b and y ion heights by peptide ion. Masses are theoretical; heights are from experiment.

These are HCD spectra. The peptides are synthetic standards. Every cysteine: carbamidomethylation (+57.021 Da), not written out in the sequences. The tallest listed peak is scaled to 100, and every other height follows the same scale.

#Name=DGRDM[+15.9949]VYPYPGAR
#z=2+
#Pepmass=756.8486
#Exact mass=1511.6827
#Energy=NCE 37
m/z|int|ion
175.119|58|y1
246.156|4|y2
329.157|26|b3
400.230|44|y4
444.184|26|b4
563.294|8|y5
660.346|100|y6
690.288|8|b6
699.335|38|y12^2
823.410|62|y7
853.351|16|b7
922.478|34|y8
1113.467|8|b9
$$$$

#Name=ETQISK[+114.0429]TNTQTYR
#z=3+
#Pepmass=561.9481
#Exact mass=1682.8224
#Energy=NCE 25
m/z|int|ion
175.119|4|y1
231.098|7|b2
284.148|1|y4^2
334.672|6|y5^2
338.182|7|y2
359.156|9|b3
391.693|2|y6^2
439.230|23|y3
442.217|4|y7^2
472.240|3|b4
559.272|3|b5
563.286|22|y8^2
567.289|25|y4
606.802|100|y9^2
663.344|44|y10^2
668.336|22|y5
727.373|12|y11^2
777.897|2|y12^2
782.379|14|y6
883.427|17|y7
1212.597|1|y9
$$$$

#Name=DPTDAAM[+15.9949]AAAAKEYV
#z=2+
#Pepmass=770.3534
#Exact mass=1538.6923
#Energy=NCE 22
m/z|int|ion
118.086|4|y1
213.087|5|b2
281.150|43|y2
314.135|11|b3
410.192|9|y3
429.162|15|b4
500.199|22|b5
538.287|31|y4
565.761|5|b12^2
571.236|20|b6
609.324|25|y5
630.282|83|b13^2
664.314|5|y13^2
680.361|24|y6
711.814|100|b14^2
712.840|11|y14^2
718.271|15|b7
751.398|15|y7
789.308|18|b8
822.436|17|y8
860.345|25|b9
931.383|25|b10
969.471|15|y9
1002.420|29|b11
1040.508|18|y10
1111.545|11|y11
1130.515|8|b12
1226.572|10|y12
1259.557|33|b13
1327.620|4|y13
$$$$

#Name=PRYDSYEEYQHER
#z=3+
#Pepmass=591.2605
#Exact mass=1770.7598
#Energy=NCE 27
m/z|int|ion
175.119|25|y1
221.114|12|y3^2
304.162|38|y2
366.675|38|y5^2
431.196|25|y6^2
441.220|100|y3
456.198|50|b7^2
495.717|12|y7^2
520.720|50|b8^2
532.251|38|b4
569.279|88|y4
619.283|50|b5
620.765|12|y9^2
732.342|88|y5
782.347|62|b6
799.331|50|b12^2
861.385|50|y6
911.389|75|b7
990.428|25|y7
1040.432|75|b8
1203.495|25|b9
$$$$

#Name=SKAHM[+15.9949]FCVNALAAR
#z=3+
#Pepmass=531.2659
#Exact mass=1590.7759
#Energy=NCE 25
m/z|int|ion
175.119|5|y1
216.134|5|b2
246.156|9|y2
286.136|5|b5^2
308.182|5|y6^2
317.193|45|y3
359.671|5|b6^2
424.230|9|b4
430.277|68|y4
439.686|50|b7^2
489.220|50|b8^2
501.314|68|y5
546.242|45|b9^2
571.266|5|b5
581.760|50|b10^2
584.784|5|y10^2
615.357|100|y6
638.302|9|b11^2
653.313|5|y11^2
688.832|23|y12^2
714.426|23|y7
874.456|9|y8
878.365|9|b7
977.433|5|b8
$$$$

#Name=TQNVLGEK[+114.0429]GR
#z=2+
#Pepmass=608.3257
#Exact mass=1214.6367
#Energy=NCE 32
m/z|int|ion
175.119|3|y1
230.114|51|b2
232.140|5|y2
344.156|27|b3
387.217|2|y6^2
443.225|17|b4
474.278|11|y3
521.270|1|b9^2
556.309|2|b5
603.321|8|y4
660.342|78|y5
773.426|100|y6
872.495|28|y7
986.538|76|y8
$$$$

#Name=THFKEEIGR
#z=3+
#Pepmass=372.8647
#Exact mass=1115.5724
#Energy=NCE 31
m/z|int|ion
173.116|2|y3^2
175.119|54|y1
232.140|100|y2
239.114|75|b2
257.642|12|b4^2
302.158|5|y5^2
322.164|11|b5^2
345.224|95|y3
366.206|30|y6^2
386.182|27|b3
386.685|2|b6^2
439.740|35|y7^2
443.227|2|b7^2
474.267|71|y4
508.270|15|y8^2
514.277|5|b4
603.310|95|y5
643.320|4|b5
731.405|21|y6
772.362|2|b6
878.473|7|y7
$$$$

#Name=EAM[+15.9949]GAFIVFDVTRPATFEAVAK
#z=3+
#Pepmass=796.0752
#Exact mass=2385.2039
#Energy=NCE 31
m/z|int|ion
147.113|30|y1
201.087|13|b2
218.150|62|y2
317.218|16|y3
348.122|8|b3
388.255|18|y4
405.144|5|b4
476.181|10|b5
517.298|3|y5
545.306|4|y10^2
595.830|5|y11^2
623.249|3|b6
645.364|19|y12^2
664.366|4|y6
702.878|14|y13^2
736.333|3|b7
765.414|4|y7
776.412|53|y14^2
825.946|87|y15^2
835.402|1|b8
861.930|1|b16^2
882.488|66|y16^2
933.504|16|y9
956.022|100|y17^2
991.541|17|y18^2
1020.052|42|y19^2
1093.569|5|y20^2
1190.653|5|y11
1289.721|3|y12
1404.748|4|y13
1551.817|9|y14
1650.885|4|y15
$$$$

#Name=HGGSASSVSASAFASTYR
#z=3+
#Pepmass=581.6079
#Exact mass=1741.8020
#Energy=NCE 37
m/z|int|ion
175.119|38|y1
195.088|12|b2
252.109|3|b3
292.625|2|b7^2
338.182|11|y2
339.141|6|b4
342.159|8|b8^2
385.675|22|b9^2
410.178|21|b5
439.230|11|y3
464.710|3|b11^2
497.210|27|b6
526.262|56|y4
584.242|71|b7
597.299|74|y5
683.311|35|b8
744.367|100|y6
770.343|11|b9
815.405|40|y7
841.380|5|b10
902.437|54|y8
928.412|4|b11
973.474|18|y9
999.449|6|b12
1060.506|27|y10
$$$$

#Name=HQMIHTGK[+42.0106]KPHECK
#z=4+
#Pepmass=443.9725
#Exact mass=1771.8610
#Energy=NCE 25
m/z|int|ion
147.113|2|y1
266.125|10|b2
307.143|21|y2
324.158|46|b5^2
335.652|10|y5^2
368.531|2|b9^3
374.682|13|b6^2
376.194|9|y9^3
397.165|14|b3
400.882|5|b10^3
421.880|25|y10^3
436.186|4|y3
446.568|6|b11^3
484.753|5|y7^2
488.245|5|b8^2
489.582|28|b12^3
503.255|11|y12^3
510.249|41|b4
513.263|38|y8^2
542.926|26|b13^3
545.941|20|y13^3
552.293|2|b9^2
563.787|100|y9^2
573.245|6|y4
632.317|16|y10^2
647.308|8|b5
670.298|17|y5
688.859|2|y11^2
798.393|4|y6
$$$$